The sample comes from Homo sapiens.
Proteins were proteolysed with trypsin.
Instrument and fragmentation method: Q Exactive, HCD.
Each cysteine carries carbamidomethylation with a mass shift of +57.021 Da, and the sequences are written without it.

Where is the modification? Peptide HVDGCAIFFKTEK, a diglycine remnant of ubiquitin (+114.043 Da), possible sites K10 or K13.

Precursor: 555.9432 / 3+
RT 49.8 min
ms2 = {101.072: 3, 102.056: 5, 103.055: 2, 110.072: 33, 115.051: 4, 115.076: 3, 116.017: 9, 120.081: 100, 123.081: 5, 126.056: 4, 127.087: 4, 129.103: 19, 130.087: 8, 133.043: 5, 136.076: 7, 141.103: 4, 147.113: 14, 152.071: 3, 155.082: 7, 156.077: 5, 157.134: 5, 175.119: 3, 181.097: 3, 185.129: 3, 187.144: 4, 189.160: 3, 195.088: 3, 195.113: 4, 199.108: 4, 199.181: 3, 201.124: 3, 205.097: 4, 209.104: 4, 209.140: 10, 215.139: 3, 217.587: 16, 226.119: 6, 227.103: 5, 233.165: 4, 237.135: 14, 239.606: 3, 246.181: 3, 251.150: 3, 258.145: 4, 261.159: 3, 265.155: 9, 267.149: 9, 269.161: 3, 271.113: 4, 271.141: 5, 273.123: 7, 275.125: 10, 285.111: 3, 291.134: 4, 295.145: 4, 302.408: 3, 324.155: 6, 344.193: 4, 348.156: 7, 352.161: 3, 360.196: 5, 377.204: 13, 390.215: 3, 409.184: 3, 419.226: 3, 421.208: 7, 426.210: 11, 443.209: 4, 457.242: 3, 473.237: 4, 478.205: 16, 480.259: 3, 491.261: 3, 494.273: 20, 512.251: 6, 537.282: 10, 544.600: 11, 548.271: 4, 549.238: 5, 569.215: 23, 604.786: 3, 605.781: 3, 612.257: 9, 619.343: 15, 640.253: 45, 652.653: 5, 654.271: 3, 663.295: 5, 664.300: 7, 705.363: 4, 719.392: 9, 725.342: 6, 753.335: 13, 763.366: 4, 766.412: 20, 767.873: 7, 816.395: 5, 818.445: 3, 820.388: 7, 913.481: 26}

The peptide is HVDGCAIFFK(+114.04)TEK, with the modification on K10. y1+ at 147.113 and y3+ at 377.204 can be explained by K10 but not by K13.

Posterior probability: 99%
Fragment assignments:
102.056  imm. E
110.072  imm. H
120.081  imm. F
129.103  y1-H2O+
130.087  y1-NH3+
133.043  imm. C(cam)
147.113  y1+
157.134  AI-CO internal
185.129  AI internal
205.097  b4++
209.140  a2+
233.165  IF-CO internal
237.135  b2+
258.145  y2-H2O+
261.159  IF internal
267.149  FF-CO internal
285.111  b5++
295.145  FF internal
344.193  K(+114.04)T internal
352.161  b3+
377.204  y3+
390.215  FK(+114.04) internal
409.184  b4+
457.242  y6++
473.237  K(+114.04)TE internal
491.261  FK(+114.04)T internal
537.282  FFK(+114.04) internal
569.215  b5+
612.257  a6+
619.343  y4+
640.253  b6+
725.342  a7+
753.335  b7+
766.412  y5+
913.481  y6+